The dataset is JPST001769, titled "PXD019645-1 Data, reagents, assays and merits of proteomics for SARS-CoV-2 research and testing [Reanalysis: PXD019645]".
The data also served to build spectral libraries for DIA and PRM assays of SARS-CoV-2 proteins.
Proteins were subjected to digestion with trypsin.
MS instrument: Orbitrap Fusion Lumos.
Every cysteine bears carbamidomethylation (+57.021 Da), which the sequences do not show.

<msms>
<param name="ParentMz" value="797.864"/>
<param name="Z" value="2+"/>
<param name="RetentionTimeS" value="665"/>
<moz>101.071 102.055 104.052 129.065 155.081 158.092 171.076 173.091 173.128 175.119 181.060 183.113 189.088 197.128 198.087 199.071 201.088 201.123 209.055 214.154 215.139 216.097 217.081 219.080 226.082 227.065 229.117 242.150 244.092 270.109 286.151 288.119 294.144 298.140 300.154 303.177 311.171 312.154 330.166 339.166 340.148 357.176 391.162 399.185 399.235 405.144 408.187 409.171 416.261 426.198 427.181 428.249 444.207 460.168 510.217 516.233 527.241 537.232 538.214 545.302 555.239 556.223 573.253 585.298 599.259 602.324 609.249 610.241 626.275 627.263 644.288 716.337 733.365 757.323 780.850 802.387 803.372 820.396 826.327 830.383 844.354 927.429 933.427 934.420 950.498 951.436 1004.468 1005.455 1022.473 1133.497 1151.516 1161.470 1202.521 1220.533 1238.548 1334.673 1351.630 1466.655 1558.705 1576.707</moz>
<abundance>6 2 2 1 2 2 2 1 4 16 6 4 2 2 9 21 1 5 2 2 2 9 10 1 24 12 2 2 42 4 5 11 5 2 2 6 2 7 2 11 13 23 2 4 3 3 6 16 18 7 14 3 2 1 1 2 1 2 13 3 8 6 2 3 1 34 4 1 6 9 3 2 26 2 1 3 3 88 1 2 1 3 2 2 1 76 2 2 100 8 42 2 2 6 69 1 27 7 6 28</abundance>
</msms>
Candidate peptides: {"QDLSEAMSMGELQR": "almost certain, 99%"}
Modifications: none
Theoretical neutral mass: 1593.7127 Da
Intensity explained: 86%
Bonds covered: 13 of 13
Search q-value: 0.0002
Order not fixed by the main ion series: none
Fragment annotation:
101.071	a1
102.055	imm. E
104.052	imm. M
158.092	y1-NH3
173.091	EA-CO internal
173.128	LS-CO internal
175.119	y1
183.113	LS-H2O internal
189.088	SE-CO internal
199.071	SE-H2O internal
201.088	EA internal
201.123	LS internal
214.154	LQ-CO internal
216.097	a2
217.081	SE internal
219.080	MS internal
226.082	b2-H2O
227.065	b2-NH3
229.117	DL internal
242.150	LQ internal
244.092	b2
270.109	SEA-H2O internal
286.151	y2-NH3
288.119	SEA internal
300.154	GEL internal
303.177	y2
312.154	LSE-H2O internal
330.166	LSE internal
339.166	b3-H2O
340.148	b3-NH3
357.176	b3
399.235	y3-NH3
405.144	SMGE internal
416.261	y3
426.198	b4-H2O
427.181	b4-NH3
444.207	b4
545.302	y4
555.239	b5-H2O
556.223	b5-NH3
573.253	b5
585.298	y5-NH3
602.324	y5
626.275	b6-H2O
627.263	b6-NH3
644.288	b6
716.337	y6-NH3
733.365	y6
757.323	b7-H2O
802.387	y7-H2O
803.372	y7-NH3
820.396	y7
844.354	b8-H2O
933.427	y8-H2O
951.436	y8
1004.468	y9-H2O
1005.455	y9-NH3
1022.473	y9
1133.497	y10-H2O
1151.516	y10
1220.533	y11-H2O
1238.548	y11
1351.630	y12
1466.655	y13